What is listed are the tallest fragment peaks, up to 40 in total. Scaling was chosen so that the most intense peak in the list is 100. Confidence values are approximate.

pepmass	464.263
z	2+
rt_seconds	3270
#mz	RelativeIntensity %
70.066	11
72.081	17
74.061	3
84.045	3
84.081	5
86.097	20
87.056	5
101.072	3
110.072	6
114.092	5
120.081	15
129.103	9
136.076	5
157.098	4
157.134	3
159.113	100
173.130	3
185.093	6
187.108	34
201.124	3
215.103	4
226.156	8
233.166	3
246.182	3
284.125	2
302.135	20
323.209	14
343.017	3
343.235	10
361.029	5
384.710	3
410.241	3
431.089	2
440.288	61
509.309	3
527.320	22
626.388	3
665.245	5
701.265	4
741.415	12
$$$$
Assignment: SVDVSPPKV 0.99
Elemental formula: C41H70N10O14 | Monoisotopic mass: 926.5073 Da | Cleavages seen: 6 of 8 | From protein: Protein AHNAK2 (AHNAK2, Q8IVF2) | Species: Homo sapiens | Neutral mass: 926.511 Da
Matched peaks:
| m/z | ion |
|---|---|
| 246.182 | y2 |
| 343.235 | y3 |
| 440.288 | y4 |
| 527.320 | y5 |
| 626.388 | y6 |
| 741.415 | y7 |
| 187.108 | b2 |
| 302.135 | b3 |
| 509.309 | y5-H2O |
| 284.125 | b3-H2O |
| 159.113 | a2 |
| 157.098 | internal-SP-CO |
| 185.093 | internal-SP |
| 215.103 | internal-VD |
| 226.156 | internal-PK |
| 323.209 | internal-PPK |
| 410.241 | internal-SPPK |
| 70.066 | imm. P |
| 72.081 | imm. V |
| 84.081 | imm. K-NH3 |

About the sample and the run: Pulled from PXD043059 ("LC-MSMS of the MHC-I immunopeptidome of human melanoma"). Sample origin: Homo sapiens. Sample details: extract: MHC class I immunoprecipitated peptides. The analysis was done without digesting the sample with a protease. Data acquired on orbitrap.